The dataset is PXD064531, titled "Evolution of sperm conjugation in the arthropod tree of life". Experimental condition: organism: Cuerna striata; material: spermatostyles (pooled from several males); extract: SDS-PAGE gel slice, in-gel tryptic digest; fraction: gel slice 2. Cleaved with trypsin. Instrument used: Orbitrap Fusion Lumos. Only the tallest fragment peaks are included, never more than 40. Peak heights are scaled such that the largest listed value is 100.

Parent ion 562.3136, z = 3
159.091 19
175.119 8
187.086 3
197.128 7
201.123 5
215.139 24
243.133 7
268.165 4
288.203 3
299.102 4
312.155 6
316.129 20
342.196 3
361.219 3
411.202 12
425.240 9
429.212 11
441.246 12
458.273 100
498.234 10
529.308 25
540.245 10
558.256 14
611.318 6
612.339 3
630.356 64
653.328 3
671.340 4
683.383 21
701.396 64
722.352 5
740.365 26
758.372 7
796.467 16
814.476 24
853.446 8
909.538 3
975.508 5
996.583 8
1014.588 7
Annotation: 175.119 y1 +R | 361.219 y3 +SV | 458.273 y4 +P | 529.308 y5 +A | 630.356 y6 +T | 701.396 y7 +A | 814.476 y8 +L | 1014.588 y10 +SI | 243.133 b2 +EI | 429.212 b3 +W | 558.256 b4 +E | 671.340 b5 +I | 758.372 b6 +S | 441.246 y4-NH3 | 612.339 y6-H2O | 683.383 y7-H2O | 342.196 y7-H2O++ | 796.467 y8-H2O | 909.538 y9-H2O | 996.583 y10-H2O | 411.202 b3-H2O | 540.245 b4-H2O | 653.328 b5-H2O | 740.365 b6-H2O | 853.446 b7-H2O | 215.139 a2 | 201.123 int. IS | 316.129 int. WE | 159.091 immonium W
Candidate peptides:
1. EIWEISILATAPSVR (prob. 99%)
Modified residues: none
Monoisotopic mass: 1683.9196 Da
Bond coverage: 12 of 14
Protein: N-acetyltransferase domain-containing protein (g.21942, A0A1B6FGQ4)
Precursor neutral mass: 1683.919 Da
Residues whose order the peaks leave open: E1-I2, S13-V14